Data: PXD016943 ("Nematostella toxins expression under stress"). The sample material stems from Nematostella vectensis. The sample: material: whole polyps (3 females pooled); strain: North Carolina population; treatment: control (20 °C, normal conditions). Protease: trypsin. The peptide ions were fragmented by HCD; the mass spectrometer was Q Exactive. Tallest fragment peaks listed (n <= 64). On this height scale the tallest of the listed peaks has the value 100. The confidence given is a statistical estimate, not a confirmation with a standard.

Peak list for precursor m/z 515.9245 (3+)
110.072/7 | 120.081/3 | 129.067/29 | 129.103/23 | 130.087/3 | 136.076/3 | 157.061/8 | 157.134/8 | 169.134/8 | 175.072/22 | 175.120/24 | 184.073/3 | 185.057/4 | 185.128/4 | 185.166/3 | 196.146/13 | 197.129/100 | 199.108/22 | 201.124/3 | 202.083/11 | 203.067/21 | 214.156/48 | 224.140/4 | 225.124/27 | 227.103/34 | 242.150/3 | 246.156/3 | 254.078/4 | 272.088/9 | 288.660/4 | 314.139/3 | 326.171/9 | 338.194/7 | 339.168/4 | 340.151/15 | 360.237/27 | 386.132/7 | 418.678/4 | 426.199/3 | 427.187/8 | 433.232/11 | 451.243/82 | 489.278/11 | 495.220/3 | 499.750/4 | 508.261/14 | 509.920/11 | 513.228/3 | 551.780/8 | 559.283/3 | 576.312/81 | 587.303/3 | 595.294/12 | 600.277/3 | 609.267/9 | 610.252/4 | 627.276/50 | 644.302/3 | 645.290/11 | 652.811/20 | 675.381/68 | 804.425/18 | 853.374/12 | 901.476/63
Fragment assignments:
- internal-SS-18, 157.061
- internal-SS, 175.072
- y1, 175.120
- internal-SN-18, 184.073
- internal-DS-18, 185.057
- internal-PE-28, 199.108
- internal-SN, 202.083
- internal-DS, 203.067
- a2, 214.156
- b2-18, 224.140
- b2-17, 225.124
- internal-PE, 227.103
- b2, 242.150
- y5^2, 288.660
- internal-PEV, 326.171
- y6^2, 338.194
- b3-18, 339.168
- b3-17, 340.151
- y3, 360.237
- b4-18, 426.199
- b4-17, 427.187
- y8^2, 451.243
- y4, 489.278
- y9-17^2, 499.750
- y9^2, 508.261
- p-18^3, 509.920
- b5-18, 513.228
- y10^2, 551.780
- y5-17, 559.283
- y5, 576.312
- y11^2, 595.294
- b6-18, 627.276
- y12-17^2, 644.302
- b6, 645.290
- y12^2, 652.811
- y6, 675.381
- y7, 804.425
- b8-18, 853.374
- y8, 901.476
Call: QIDSSNPEVSEGKR (confidence 99%)
Molecular formula: C62H104N20O26 | Monoisotopic mass: 1544.7431 Da | Precursor mass error: +5.6 ppm | Matched intensity: 74% | Bonds covered: 11 of 13 | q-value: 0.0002 | Species: Nematostella vectensis